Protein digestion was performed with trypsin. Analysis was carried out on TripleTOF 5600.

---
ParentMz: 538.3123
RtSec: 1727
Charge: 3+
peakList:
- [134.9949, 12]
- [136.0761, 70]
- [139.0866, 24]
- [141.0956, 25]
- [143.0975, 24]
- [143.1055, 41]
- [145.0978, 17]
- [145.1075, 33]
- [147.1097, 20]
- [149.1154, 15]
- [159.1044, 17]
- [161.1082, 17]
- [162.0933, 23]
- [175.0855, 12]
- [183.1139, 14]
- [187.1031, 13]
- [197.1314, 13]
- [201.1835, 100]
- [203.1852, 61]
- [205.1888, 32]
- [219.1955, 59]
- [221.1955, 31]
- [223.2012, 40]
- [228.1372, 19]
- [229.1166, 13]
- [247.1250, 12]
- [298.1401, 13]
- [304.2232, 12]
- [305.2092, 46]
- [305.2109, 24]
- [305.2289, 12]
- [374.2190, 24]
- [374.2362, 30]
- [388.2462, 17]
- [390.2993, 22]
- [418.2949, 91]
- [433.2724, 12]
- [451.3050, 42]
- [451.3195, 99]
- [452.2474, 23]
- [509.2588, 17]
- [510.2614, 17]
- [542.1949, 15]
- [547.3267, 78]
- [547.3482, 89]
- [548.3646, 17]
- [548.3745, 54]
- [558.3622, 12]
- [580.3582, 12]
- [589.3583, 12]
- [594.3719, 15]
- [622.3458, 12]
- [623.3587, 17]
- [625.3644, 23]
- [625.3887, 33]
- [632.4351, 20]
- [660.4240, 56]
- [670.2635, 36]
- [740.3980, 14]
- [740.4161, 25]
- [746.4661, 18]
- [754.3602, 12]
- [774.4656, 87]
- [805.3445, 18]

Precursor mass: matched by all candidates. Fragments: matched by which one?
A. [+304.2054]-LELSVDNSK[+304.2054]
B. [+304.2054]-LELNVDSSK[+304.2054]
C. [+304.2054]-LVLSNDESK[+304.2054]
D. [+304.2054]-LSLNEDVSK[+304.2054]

Pick B, [+304.2054]-LELNVDSSK[+304.2054]. Matched ions (b and y): 4 for A, 7 for B, 2 for C and 2 for D.

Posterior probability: 99%
Annotation:
451.32 → y1
625.39 → y3
740.42 → y4
418.29 → b1
547.35 → b2
660.42 → b3
774.47 → b4
390.30 → a1
632.44 → a3
305.21 → whole tag